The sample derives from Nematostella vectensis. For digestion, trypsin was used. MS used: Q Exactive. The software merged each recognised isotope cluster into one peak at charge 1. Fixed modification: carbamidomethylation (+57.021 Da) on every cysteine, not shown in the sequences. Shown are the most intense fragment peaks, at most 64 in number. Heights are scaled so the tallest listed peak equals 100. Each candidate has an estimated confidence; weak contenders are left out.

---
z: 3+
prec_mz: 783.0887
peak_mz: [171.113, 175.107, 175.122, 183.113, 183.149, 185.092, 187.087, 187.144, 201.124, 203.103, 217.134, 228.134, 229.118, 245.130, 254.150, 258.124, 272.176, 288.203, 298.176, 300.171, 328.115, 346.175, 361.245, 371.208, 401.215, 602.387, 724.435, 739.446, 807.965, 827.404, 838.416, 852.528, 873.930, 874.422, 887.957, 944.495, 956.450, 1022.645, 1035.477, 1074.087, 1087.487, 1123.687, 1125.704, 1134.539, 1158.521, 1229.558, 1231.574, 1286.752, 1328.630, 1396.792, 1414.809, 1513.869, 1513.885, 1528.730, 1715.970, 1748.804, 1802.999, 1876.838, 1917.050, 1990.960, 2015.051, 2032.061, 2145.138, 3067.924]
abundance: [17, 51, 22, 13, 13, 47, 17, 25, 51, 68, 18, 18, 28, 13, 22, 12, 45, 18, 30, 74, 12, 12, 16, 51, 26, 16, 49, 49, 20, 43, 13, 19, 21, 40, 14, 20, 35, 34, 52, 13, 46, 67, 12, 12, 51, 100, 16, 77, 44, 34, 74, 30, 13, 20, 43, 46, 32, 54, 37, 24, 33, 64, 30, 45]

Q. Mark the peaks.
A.
y3	361.245
y5	602.387
y6	739.446
y7	852.528
y9	1022.645
y10	1123.687
y11	1286.752
y12	1414.809
y13	1513.869
y14++	807.965
y15	1715.970
y16	1802.999
y17	1917.050
y18	2032.061
y19	2145.138
b2	203.103
y12-H2O	1396.792
y18-NH3	2015.051
b2-H2O	185.092
b3-H2O	298.176
a2	175.107
int. GL	171.113
int. TV-H2O	183.113
int. TV	201.124
int. VQ	228.134
int. LD	229.118

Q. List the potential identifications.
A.
#1 TTLDNSTTVQYTGLIHQLTIK: firm

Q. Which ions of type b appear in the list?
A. b2.

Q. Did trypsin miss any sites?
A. It has none.

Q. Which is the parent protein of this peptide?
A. Dynein light chain roadblock (NEMVEDRAFT_v1g237378, A7SMZ7), residues 32 to 52.